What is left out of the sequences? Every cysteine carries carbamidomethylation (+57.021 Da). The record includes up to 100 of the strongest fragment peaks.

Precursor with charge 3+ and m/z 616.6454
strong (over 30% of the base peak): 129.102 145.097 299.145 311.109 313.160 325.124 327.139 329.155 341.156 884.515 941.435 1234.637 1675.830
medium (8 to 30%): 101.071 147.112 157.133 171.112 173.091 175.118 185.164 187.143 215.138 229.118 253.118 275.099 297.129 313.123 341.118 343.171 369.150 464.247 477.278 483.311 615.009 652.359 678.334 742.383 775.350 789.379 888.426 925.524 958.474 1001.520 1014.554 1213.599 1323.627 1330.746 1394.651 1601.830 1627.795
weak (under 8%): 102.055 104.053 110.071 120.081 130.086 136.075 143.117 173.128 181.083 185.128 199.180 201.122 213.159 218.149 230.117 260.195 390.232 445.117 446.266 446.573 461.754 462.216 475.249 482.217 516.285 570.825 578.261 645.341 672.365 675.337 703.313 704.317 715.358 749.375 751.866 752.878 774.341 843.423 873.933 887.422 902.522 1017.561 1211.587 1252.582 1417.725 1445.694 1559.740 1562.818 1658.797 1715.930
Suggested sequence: TAGNSEFLGKTPGQNAQK
Probability correct: 90%
Modifications: none; Calculated monoisotopic mass: 1846.9173 Da; Precursor error: -1.6 ppm; Intensity explained: 18%; Neutral mass: 1846.914 Da; Order not fixed by the main ion series: E6-K10, G13-N15, A16-Q17
Identified fragments: 1675.830 = y16, 129.102 = y1-H2O, 145.097 = a2, 147.112 = y1, 173.091 = b2, 742.383 = y7, 101.071 = Q immonium, 873.933 = y17(2+), 1658.797 = y16-NH3, 102.055 = E immonium, 843.423 = y8, 645.341 = y6, 1417.725 = y13, 230.117 = b3, 752.878 = y14(2+), 120.081 = F immonium, 130.086 = y1-NH3, 751.866 = b15(2+)

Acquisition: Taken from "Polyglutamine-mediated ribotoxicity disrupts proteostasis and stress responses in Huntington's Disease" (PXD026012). Organisms in this study: Homo sapiens and Mus musculus. Sample details: method: HCD, Orbitrap MS/MS peak list (MaxQuant). Digestion protease: trypsin. Processing: isotope clusters collapsed and converted to charge 1; other peaks left as measured.